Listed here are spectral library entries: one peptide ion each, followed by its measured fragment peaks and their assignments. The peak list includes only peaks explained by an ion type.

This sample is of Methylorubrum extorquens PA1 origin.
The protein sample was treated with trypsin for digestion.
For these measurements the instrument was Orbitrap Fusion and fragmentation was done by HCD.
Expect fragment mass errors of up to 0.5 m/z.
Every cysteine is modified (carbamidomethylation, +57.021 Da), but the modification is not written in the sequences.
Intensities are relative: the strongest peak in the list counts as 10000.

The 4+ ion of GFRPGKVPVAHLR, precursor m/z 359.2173
110.21 (837) Imm-H
120.19 (2573) Imm-F
175.15 (4250) y1
177.21 (2390) a2
181.22 (795) b3++
288.21 (2332) y2
298.27 (759) y5++
322.20 (1171) b6++
346.85 (5498) y6++
371.80 (2991) b7++
425.27 (2018) y3
426.23 (498) y3 iso1
458.20 (589) b4
487.28 (490) a5
496.27 (10000) y4
497.26 (3123) y4 iso1
515.38 (801) b5
595.41 (4175) y5
596.43 (1385) y5 iso1
643.46 (3137) b6
644.47 (1101) b6 iso1
692.56 (1698) y6
693.42 (853) y6 iso1
How sure: 0.99

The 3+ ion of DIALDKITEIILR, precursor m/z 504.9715
175.17 (1218) y1
201.14 (10000) a2
229.18 (2195) b2
300.04 (2097) b3
401.02 (4968) y3
493.31 (1421) y8++
643.09 (7075) y11++
744.55 (4861) y6
857.52 (1898) y7
858.61 (991) y7 iso1
1100.75 (1192) y9
How sure: 0.99

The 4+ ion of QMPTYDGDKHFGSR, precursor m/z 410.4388
120.13 (2076) Imm-F
136.13 (10000) Imm-Y
175.03 (1243) y1
242.06 (2952) b2-H2O
319.21 (5045) y3
366.21 (2338) y6++
440.26 (1810) b4-H2O
443.33 (1442) y8-H2O++
452.11 (4314) y8++
466.26 (8443) y4
467.25 (2419) y4 iso1
509.90 (6319) y9++
591.24 (2777) y10++
603.36 (7804) y5
How sure: 0.99